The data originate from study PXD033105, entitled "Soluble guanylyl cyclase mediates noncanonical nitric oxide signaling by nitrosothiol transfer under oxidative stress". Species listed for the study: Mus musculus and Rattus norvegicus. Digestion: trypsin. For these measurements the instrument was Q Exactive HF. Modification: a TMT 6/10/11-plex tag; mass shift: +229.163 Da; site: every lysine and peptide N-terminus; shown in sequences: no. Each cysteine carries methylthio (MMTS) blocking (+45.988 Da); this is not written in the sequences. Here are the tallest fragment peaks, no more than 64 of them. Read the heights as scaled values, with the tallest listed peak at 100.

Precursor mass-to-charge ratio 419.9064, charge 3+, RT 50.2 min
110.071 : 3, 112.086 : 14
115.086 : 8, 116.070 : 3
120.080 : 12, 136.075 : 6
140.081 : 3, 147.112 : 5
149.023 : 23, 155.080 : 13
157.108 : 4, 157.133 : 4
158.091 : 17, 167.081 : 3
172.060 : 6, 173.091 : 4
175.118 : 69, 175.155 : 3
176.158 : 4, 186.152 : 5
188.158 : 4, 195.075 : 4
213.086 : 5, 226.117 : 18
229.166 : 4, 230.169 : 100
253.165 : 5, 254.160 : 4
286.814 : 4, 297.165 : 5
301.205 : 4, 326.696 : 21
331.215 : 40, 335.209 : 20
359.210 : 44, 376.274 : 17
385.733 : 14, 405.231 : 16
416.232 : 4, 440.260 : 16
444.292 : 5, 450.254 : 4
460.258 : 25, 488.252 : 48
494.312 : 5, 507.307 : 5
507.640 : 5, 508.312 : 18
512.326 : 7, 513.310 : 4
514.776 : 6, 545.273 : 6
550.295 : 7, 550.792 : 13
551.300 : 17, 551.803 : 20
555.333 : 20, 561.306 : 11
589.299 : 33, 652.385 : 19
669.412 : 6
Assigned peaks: 175.118 is y1 +R, 331.215 is y2 +R, 669.412 is y6, 335.209 is y6^2, 385.733 is y7^2 +T, 450.254 is y8^2 +E, 359.210 is b1 +E, 488.252 is b2 +E, 589.299 is b3 +T, 157.108 is y1-H2O, 158.091 is y1-NH3, 555.333 is y5-NH3, 652.385 is y6-NH3, 326.696 is y6-NH3^2, 460.258 is a2, 561.306 is a3, 155.080 is internal PG, 226.117 is internal PGA, 112.086 is R-NH3 immonium, 230.169 is cleaved tag
Call: EETPGALRR
P(correct): 0.98
Molecular formula: C50[13C]4H93N16[15N]O17
Calculated mass: 1256.7040 Da
Precursor mass error: -5.3 ppm
Backbone bonds with an ion: 5 of 8
Precursor neutral mass: 1256.697 Da
Order not shown by the fragments: P4-L7